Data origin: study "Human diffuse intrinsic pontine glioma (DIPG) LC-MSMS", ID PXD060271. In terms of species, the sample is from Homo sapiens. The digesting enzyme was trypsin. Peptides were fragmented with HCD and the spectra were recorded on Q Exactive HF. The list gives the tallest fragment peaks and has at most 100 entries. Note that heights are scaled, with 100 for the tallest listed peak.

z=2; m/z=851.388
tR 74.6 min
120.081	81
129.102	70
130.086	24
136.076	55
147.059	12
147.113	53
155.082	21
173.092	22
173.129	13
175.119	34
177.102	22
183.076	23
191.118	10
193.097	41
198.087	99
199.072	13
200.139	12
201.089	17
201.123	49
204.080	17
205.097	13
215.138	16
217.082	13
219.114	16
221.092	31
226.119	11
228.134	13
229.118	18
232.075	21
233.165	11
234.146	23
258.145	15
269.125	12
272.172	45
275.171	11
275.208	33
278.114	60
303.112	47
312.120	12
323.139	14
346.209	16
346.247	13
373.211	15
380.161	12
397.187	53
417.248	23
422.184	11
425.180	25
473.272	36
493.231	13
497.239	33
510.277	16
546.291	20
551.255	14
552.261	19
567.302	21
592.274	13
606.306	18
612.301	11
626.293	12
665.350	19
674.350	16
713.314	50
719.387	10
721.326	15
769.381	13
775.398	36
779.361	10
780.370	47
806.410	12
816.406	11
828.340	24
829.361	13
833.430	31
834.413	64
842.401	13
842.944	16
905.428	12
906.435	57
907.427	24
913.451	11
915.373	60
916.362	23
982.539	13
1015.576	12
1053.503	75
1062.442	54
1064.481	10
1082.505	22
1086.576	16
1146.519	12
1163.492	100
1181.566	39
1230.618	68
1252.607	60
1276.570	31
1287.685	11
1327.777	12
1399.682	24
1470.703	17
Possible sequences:
  GC[Propionamide]AFAQFMTQEAAQK (99%)
Mods: propionamide on C2; Formula: C73H112N20O23S2; Calculated mass: 1700.7651 Da; Matched intensity: 27%; Species: Homo sapiens; Measured neutral mass: 1700.761 Da; Residues the ladder does not order: G1-C2
Fragment annotation: 120.081 [immonium F] | 1053.503 [y9] | 129.102 [y1-H2O] | 1252.607 [y11] | 906.435 [y8] | 147.113 [y1] | 303.112 [b3] | 1181.566 [y10] | 775.398 [y7] | 1399.682 [y12] | 130.086 [y1-NH3] | 417.248 [y4] | 232.075 [b2] | 546.291 [y5] | 204.080 [a2] | 1470.703 [y13] | 346.209 [y3] | 674.350 [y6] | 258.145 [y2-NH3] | 842.401 [prec-H2O²⁺] | 275.171 [y2]